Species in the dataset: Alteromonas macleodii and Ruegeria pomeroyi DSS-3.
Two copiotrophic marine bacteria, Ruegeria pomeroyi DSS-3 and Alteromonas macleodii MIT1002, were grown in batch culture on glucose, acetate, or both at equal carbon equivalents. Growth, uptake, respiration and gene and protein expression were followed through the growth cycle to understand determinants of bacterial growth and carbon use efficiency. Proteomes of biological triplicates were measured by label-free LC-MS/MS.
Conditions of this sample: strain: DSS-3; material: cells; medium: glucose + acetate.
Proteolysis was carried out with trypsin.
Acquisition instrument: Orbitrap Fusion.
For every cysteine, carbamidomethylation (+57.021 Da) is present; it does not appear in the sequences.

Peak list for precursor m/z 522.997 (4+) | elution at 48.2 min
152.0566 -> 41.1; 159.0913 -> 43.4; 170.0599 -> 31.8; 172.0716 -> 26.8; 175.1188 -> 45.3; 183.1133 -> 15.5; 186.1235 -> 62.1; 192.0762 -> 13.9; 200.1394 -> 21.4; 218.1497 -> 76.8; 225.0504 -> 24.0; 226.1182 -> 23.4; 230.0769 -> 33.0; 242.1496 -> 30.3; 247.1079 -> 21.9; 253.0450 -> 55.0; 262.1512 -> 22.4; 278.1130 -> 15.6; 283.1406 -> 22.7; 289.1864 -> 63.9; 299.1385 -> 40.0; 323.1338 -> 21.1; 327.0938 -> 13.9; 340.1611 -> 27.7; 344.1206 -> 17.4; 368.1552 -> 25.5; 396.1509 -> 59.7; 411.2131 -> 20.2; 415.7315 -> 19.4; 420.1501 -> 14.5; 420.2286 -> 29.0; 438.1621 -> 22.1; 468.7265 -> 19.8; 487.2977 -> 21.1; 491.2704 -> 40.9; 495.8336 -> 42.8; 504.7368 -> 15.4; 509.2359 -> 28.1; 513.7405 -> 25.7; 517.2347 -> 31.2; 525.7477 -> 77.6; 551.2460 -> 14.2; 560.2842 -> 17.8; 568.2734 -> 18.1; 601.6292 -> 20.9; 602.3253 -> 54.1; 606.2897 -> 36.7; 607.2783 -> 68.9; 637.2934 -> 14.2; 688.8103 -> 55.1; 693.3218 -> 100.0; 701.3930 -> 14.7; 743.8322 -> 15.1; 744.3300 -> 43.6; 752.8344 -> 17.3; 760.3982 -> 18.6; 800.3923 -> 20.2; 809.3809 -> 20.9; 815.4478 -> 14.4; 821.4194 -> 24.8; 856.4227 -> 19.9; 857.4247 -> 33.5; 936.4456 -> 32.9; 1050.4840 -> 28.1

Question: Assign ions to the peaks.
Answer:
m/z 218.1497: y2 +AK
m/z 289.1864: y3 +A
m/z 420.2286: y4 +M
m/z 606.2897: y6 +DA
m/z 693.3218: y7 +S
m/z 821.4194: y8 +K
m/z 411.2131: y8++
m/z 936.4456: y9 +D
m/z 468.7265: y9++
m/z 1050.4840: y10 +N
m/z 525.7477: y10++
m/z 607.2783: y11++ +Y
m/z 688.8103: y12++ +Y
m/z 752.8344: y13++ +Q
m/z 809.3809: y14++ +I
m/z 601.6292: y16+++ +GK
m/z 172.0716: b2 +NG
m/z 344.1206: b4 +DG
m/z 200.1394: y2-H2O
m/z 517.2347: y10-NH3++
m/z 743.8322: y13-H2O++
m/z 744.3300: y13-NH3++
m/z 327.0938: b4-NH3
m/z 568.2734: b6-NH3
m/z 186.1235: GK internal
m/z 230.0769: ND internal
m/z 242.1496: IQ internal
m/z 278.1130: YN internal

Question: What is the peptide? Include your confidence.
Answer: NGDGKIQYYNDKSDAMAAK (secure)

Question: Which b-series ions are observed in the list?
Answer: b2 and b4.

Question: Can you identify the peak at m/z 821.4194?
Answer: The m/z 821.4194 peak is y8, meaning the last 8 residues (KSDAMAAK), charge 1+.

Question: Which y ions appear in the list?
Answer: y2, y3, y4, y6, y7, y8, y9, y10, y11, y12, y13, y14 and y16.